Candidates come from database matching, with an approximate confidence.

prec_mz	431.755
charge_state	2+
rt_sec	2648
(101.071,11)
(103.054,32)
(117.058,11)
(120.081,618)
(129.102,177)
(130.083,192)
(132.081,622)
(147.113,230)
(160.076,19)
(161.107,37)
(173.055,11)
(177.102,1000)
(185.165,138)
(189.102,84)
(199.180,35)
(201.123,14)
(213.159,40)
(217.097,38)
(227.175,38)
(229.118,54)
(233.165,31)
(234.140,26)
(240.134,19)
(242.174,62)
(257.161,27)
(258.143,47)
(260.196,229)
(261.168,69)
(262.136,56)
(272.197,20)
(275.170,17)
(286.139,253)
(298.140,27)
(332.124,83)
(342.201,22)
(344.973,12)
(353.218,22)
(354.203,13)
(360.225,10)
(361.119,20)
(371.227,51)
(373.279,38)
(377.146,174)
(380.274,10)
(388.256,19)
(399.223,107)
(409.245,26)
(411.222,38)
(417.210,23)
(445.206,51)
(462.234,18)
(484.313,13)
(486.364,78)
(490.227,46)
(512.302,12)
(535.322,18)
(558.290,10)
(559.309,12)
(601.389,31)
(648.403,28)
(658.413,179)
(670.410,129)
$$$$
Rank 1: [Carbamidomethyl]-FGDLILK
Match confidence: 0.70
Runners-up: none close
Marked peaks: 120.081 [F immonium], 129.102 [y(1)-H2O], 147.113 [y(1)], 173.055 [internal-GD], 177.102 [a(1)], 199.180 [internal-LI-CO], 201.123 [internal-DL-CO], 227.175 [internal-LI], 229.118 [internal-DL], 260.196 [y(2)], 286.139 [internal-GDL], 342.201 [internal-DLI], 373.279 [y(3)], 377.146 [b(3)], 399.223 [internal-GDLI], 462.234 [a(4)], 486.364 [y(4)], 490.227 [b(4)], 601.389 [y(5)], 658.413 [y(6)]

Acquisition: The specimen is from Homo sapiens. Conditions of this sample: strain: U2OS; material: cells; genotype: stable expression of 3xFlag-tagged C3orf33; treatment: anti-Flag affinity purification; medium: DMEM high glucose with 10% FBS; extract: anti-Flag bead eluate (3xFlag peptide competition). Digestion of the proteins employed trypsin. Spectra were acquired on Q Exactive.